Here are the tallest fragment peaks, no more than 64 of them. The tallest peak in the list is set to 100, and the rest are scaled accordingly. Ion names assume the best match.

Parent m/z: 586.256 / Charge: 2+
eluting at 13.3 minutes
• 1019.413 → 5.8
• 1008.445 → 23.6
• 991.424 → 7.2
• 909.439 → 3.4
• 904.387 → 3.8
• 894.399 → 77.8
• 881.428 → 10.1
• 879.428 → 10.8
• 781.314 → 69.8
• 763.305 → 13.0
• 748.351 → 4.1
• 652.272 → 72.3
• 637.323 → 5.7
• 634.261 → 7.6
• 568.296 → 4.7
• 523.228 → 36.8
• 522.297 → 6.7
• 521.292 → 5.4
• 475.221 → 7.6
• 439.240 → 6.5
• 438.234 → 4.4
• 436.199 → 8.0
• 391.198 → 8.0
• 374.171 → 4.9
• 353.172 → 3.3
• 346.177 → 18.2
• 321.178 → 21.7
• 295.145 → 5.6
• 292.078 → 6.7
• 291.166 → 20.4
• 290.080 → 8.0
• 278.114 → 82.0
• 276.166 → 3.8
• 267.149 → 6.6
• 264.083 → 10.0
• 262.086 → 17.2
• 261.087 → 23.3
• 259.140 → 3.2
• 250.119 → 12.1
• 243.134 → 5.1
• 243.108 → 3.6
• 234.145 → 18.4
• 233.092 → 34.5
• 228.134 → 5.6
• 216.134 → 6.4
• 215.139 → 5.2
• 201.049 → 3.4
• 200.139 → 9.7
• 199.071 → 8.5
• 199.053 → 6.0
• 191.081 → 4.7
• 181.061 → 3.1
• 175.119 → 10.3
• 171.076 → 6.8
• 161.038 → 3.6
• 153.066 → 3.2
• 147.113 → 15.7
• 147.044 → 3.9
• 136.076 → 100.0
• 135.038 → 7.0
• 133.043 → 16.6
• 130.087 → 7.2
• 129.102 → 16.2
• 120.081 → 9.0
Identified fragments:
175.119 y1 +R
276.166 y2 +T
436.199 y3 +C(+57.02)
523.228 y4 +S
652.272 y5 +E
781.314 y6 +E
894.399 y7 +L
1008.445 y8 +N
278.114 b2 +YN
391.198 b3 +L
259.140 y2-NH3
634.261 y5-H2O
763.305 y6-H2O
991.424 y8-NH3
261.087 b2-NH3
374.171 b3-NH3
250.119 a2
200.139 int(NL-CO)
215.139 int(LE-CO)
228.134 int(NL)
243.134 int(LE)
262.086 int(C(+57.02)T)
133.043 C(cam) immonium
136.076 Y immonium
Best candidate: YNLEESC(+57.02)TR
Confidence: 99%
PTMs: carbamidomethylation on C7 | Elemental formula: C47H74N14O19S | Theoretical neutral mass: 1170.4975 Da | Cleavages seen: 8 of 8 | Protein: Complement C3 (C3, P01024) | Protein positions: 1483-1491 | Species: Homo sapiens | Precursor neutral mass: 1170.497 Da | Cleavage: one end was not made by the enzyme | Order not fixed by the main ion series: none

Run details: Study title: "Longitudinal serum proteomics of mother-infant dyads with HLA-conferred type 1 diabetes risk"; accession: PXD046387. The sample derives from Homo sapiens. Sample details: material: serum; clinical group: HLA-conferred type 1 diabetes risk; time: time of delivery. The proteins underwent trypsin digestion. The fragmentation method was HCD, and the measurements were made on Q Exactive HF.